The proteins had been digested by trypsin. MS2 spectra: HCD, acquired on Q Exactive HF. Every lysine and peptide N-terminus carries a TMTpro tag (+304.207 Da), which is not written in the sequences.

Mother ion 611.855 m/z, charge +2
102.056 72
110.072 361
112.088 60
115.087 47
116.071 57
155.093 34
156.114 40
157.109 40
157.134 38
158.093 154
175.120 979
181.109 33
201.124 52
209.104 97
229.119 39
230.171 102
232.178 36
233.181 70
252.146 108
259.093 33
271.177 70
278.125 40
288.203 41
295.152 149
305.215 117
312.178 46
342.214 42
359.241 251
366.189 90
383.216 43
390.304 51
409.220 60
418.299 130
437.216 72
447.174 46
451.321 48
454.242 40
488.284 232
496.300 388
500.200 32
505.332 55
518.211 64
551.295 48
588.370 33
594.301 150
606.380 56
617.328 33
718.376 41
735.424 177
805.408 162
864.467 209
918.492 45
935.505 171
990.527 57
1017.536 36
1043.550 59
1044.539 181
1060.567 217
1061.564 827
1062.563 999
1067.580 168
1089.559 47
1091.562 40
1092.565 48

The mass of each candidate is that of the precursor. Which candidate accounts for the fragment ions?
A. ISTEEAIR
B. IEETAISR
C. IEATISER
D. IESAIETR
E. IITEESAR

Answer A: ISTEEAIR. Matched b and y ions by option: 13 for A, 3 for B, 3 for C, 3 for D and 3 for E.

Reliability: 99%
Peak labels:
m/z 102.056: imm E
m/z 112.088: imm R-NH3
m/z 157.109: y1-H2O
m/z 158.093: y1-NH3
m/z 175.120: y1
m/z 271.177: y2-NH3
m/z 288.203: y2
m/z 305.215: cleaved tag
m/z 342.214: y3-NH3
m/z 359.241: y3
m/z 390.304: a1
m/z 418.299: b1
m/z 447.174: int STEE
m/z 488.284: y4
m/z 505.332: b2
m/z 588.370: b3-H2O
m/z 606.380: b3
m/z 617.328: y5
m/z 718.376: y6
m/z 735.424: b4
m/z 805.408: y7
m/z 864.467: b5
m/z 935.505: b6